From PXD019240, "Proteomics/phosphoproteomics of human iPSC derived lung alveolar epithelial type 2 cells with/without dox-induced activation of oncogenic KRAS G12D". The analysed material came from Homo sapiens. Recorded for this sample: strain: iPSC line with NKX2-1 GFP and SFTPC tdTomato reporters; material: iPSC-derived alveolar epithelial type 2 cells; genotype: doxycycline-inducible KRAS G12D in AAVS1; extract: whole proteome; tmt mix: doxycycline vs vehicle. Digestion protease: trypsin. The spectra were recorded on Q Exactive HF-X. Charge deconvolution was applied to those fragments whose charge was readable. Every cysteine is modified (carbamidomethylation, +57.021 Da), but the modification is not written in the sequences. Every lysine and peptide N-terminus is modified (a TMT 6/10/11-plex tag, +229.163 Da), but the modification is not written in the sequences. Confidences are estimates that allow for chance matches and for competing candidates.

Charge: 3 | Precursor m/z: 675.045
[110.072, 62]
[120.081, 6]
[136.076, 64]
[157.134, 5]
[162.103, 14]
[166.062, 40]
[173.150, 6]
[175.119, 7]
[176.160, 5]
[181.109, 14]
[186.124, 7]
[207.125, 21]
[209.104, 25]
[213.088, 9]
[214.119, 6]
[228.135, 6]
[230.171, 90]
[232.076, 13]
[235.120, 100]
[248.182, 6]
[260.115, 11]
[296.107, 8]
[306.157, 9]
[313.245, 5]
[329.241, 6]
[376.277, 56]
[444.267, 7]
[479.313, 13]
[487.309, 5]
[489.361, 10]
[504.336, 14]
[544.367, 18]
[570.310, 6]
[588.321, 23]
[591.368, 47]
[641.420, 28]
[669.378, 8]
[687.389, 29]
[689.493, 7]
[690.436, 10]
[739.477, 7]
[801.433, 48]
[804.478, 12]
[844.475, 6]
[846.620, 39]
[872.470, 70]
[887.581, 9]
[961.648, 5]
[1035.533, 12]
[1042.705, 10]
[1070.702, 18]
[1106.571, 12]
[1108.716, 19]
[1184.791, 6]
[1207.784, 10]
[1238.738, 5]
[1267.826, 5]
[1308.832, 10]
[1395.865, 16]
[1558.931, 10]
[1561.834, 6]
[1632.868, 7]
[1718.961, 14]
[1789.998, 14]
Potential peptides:
#1 VDGSVNAYAINVSQK | 0.99
Modified residues: only the fixed ones; Molecular formula: C83[13C]8H149N21[15N]2O28; Share of listed intensity explained: 44%; Bond coverage: 13 of 14; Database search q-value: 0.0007; Protein match: U4/U6.U5 small nuclear ribonucleoprotein 27 kDa protein (SNRNP27, Q8WVK2); Position in protein: 120-134; Taxon: Homo sapiens; Residues the ladder does not order: G3-S4
Assigned peaks:
mz,ion
376.277,y1
504.336,y2
591.368,y3
690.436,y4
804.478,y5
329.241,b1
444.267,b2
588.321,b4
687.389,b5
801.433,b6
872.470,b7
1035.533,b8
1106.571,b9
487.309,y2-17
570.310,b4-18
844.475,a7
669.378,parent-17^3
136.076,Imm-Y
230.171,cleaved tag